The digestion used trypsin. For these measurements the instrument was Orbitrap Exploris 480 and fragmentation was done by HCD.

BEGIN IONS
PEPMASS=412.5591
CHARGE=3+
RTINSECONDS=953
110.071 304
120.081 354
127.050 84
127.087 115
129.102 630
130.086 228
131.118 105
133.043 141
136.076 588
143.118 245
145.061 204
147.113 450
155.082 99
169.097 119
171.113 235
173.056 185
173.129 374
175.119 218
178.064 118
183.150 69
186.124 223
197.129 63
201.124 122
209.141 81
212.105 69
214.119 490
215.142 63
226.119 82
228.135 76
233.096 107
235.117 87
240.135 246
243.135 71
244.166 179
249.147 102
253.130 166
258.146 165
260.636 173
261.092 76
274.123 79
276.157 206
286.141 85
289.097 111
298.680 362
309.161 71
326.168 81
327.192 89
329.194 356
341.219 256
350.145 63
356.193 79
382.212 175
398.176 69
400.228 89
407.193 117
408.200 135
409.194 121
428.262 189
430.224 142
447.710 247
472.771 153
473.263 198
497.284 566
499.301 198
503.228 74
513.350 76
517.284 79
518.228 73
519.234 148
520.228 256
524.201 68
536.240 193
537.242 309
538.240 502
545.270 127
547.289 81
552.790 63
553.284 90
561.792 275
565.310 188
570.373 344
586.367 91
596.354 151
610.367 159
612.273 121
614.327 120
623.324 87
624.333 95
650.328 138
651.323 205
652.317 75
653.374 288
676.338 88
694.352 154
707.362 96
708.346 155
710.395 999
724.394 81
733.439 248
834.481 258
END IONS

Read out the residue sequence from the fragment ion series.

Precursor at m/z 412.5591 and 3+, hence neutral mass 1234.655 Da.

y ladder (C-terminus first), start = water + proton (19.018):
y1 147.113: +128.095 = K
y2 244.166: +97.053 = P
y4 513.350: +269.184 = tentatively L/I + R, order unknown
y5 570.373: +57.023 = G
y6 733.439: +163.066 = Y
y7 834.481: +101.042 = T
From the last y ion to the intact peptide (MH+): 401.18 = residues not identified by this step

We read the b series from the N-terminus, starting from a proton (1.007):
b2 274.123: +273.116 = tentatively C(+57.02) + L/I, or S + W, order unknown
b4 503.228: +229.105 = tentatively Q + T, order unknown

Across the two ladders, b 274.123 to the complement of y 834.481: 128.07 = Q

Result: [273.116]QTYG[269.184]PK, incomplete where a mass is shown.

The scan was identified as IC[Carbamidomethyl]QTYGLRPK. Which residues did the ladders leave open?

IC[Carbamidomethyl] accounts for the 273.116 gap (calc. 273.115).
LR accounts for the 269.184 gap (calc. 269.185).
The whole peptide comes to 1234.649 Da, against 1234.655 measured.

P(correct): 0.99
Peaks accounted for:
129.102: y1-H2O
130.086: y1-NH3
133.043: imm. C(cam)
136.076: imm. Y
147.113: y1
244.166: y2
274.123: b2
472.771: y8-H2O(2+)
473.263: y8-NH3(2+)
503.228: b4
513.350: y4
552.790: y9-H2O(2+)
553.284: y9-NH3(2+)
561.792: y9(2+)
570.373: y5
733.439: y6
834.481: y7